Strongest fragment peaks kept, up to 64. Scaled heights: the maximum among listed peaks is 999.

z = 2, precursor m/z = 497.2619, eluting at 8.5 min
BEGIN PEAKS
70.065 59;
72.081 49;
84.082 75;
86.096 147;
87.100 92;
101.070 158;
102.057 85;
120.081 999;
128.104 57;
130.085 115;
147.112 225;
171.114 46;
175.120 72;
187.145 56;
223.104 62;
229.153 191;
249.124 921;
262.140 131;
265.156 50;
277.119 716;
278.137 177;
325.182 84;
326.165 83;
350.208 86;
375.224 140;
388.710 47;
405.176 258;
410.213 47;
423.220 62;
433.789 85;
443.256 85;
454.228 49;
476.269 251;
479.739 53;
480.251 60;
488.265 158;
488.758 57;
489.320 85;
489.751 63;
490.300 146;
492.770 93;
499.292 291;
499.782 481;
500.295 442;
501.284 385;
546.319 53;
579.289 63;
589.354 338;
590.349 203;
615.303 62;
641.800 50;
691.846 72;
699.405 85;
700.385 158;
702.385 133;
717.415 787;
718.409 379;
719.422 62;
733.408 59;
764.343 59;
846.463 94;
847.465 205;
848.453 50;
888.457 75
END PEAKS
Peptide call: FEQLTLDK
P(correct): 0.99
Chemical formula: C45H72N10O15 | Calculated monoisotopic mass: 992.5179 Da | Explained intensity: 53% | Backbone bonds with an ion: 7 of 7 | Order taken from the database: none
Peak assignments: 120.081 (immonium F) | 249.124 (a2+) | 717.415 (y6+) | 277.119 (b2+) | 589.354 (y5+) | 405.176 (b3+) | 476.269 (y4+) | 147.112 (y1+) | 700.385 (y6-NH3+) | 101.070 (immonium Q) | 488.265 (parent-H2O++) | 86.096 (immonium L/I) | 375.224 (y3+) | 262.140 (y2+) | 130.085 (y1-NH3+) | 846.463 (y7+) | 350.208 (y6-H2O++) | 699.405 (y6-H2O+) | 84.082 (immonium K-NH3) | 488.758 (parent-NH3++)

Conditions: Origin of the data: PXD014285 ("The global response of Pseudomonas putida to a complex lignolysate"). Organism: Pseudomonas putida KT2440. Experimental condition: strain: KT2440; material: cell pellet; time: 10 hours. The proteins underwent trypsin digestion. The spectra were recorded on 6550 iFunnel Q-TOF LC/MS.